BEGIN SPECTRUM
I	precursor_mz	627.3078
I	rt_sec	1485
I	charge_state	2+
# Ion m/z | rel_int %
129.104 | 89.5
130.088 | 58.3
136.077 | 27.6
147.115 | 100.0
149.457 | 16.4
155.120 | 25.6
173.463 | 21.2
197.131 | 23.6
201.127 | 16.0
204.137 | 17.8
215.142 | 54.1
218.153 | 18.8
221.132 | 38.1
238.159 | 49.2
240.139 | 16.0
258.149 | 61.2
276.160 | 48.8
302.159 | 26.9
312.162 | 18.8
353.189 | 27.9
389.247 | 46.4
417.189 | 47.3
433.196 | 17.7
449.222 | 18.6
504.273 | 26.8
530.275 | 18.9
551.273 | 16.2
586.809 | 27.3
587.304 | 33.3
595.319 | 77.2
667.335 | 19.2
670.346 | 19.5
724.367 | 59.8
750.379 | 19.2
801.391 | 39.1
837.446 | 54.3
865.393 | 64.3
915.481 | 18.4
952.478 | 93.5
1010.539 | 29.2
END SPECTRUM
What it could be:
1. [Delta:H(2)C(2)]-M[Oxidation]KDLGYDLEK (confidence 0.90)
PTMs: an acetaldehyde adduct on the N-terminus and oxidation on M1; Monoisotopic mass: 1252.6009 Da; Precursor error: +0.1 ppm; Share of listed intensity explained: 72%; Bond coverage: 8 of 9; From protein: DNA-directed RNA polymerase subunit alpha (rpoA, Q8RE44); Position in protein: 312-321; Organism: Fusobacterium nucleatum; Neutral mass: 1252.601 Da; Residues whose order the peaks leave open: M1-K2
Peak annotations:
mz,ion
129.104,y1-H2O
130.088,y1-NH3
136.077,immonium Y
147.115,y1
238.159,b2-CH4SO
258.149,y2-H2O
276.160,y2
302.159,b2
353.189,b3-CH4SO
389.247,y3
417.189,b3
433.196,b7^2
504.273,y4
530.275,b4
587.304,b5
595.319,parent-CH4SO^2
667.335,y5
724.367,y6
801.391,b7-CH4SO
837.446,y7
865.393,b7
952.478,y8

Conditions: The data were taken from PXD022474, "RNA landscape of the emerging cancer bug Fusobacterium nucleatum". The sample is from Fusobacterium nucleatum subsp. nucleatum ATCC 23726. The study maps the RNA landscape of Fusobacterium nucleatum and tests the regulatory sRNA FoxI by proteomics. Total protein or outer membrane fractions were analysed from bacteria carrying an empty vector, a FoxI overexpression plasmid, or a plasmid expressing the mutant FoxI-3C, with a gel region of interest analysed. Sample conditions: strain: ATCC 23726. Cleaved with trypsin. Mass spectrometer Orbitrap Fusion, fragmentation HCD.